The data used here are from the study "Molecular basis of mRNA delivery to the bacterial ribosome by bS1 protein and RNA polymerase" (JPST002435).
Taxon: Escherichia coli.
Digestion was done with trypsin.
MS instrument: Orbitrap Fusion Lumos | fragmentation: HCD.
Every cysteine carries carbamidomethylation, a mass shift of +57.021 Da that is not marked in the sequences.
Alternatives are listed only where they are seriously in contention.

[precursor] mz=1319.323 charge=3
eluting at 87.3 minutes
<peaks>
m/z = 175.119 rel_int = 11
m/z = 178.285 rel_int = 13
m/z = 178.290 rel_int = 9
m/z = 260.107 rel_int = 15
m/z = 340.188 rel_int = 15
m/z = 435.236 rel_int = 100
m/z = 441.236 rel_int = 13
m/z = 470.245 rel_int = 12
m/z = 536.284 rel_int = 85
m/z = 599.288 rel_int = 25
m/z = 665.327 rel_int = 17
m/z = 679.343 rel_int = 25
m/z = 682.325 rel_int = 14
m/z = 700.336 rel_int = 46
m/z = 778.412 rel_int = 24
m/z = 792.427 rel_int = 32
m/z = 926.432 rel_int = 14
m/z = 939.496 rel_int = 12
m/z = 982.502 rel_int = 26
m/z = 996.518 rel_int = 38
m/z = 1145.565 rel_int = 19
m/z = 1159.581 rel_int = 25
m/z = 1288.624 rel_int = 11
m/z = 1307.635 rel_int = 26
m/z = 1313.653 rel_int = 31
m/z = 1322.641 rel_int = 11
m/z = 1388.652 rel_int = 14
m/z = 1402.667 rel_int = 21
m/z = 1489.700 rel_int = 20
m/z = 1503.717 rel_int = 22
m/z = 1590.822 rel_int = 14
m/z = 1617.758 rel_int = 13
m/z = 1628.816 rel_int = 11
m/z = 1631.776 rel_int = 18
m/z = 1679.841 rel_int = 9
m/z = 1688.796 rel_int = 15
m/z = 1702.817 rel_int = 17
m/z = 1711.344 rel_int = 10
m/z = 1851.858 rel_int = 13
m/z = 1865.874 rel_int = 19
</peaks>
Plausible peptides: {"VCPIETPEGPNIGLINSLSVYAQTNEYGFLE(+14.02)TPYR": 0.85}
Modifications: methylation on E31; Chemical formula: C178H271N43O57S; Calculated monoisotopic mass: 3954.9350 Da; Bond coverage: 21 of 34; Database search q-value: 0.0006; Protein: DNA-directed RNA polymerase subunit beta (rpoB, P0A8V4); Neutral mass: 3954.947 Da; Residues whose order the peaks leave open: V1-C2, P3-I4, P7-E8, G9-I12, G13-I15, N16-V20, P33-Y34
Peak annotations:
175.12	y1+
260.11	b2+
340.19	internal PIE
435.24	y3+
441.24	internal PIET
470.25	b4+
536.28	y4+
599.29	b5+
679.34	y5+
682.33	b6-H2O+
700.34	b6+
792.43	y6+
926.43	b8+
939.50	y7+
996.52	y8+
1159.58	y9+
1288.62	y10+
1307.64	b12+
1313.65	prec-NH3+++
1402.67	y11+
1503.72	y12+
1590.82	b15+
1628.82	y29++
1631.78	y13+
1702.82	y14+
1865.87	y15+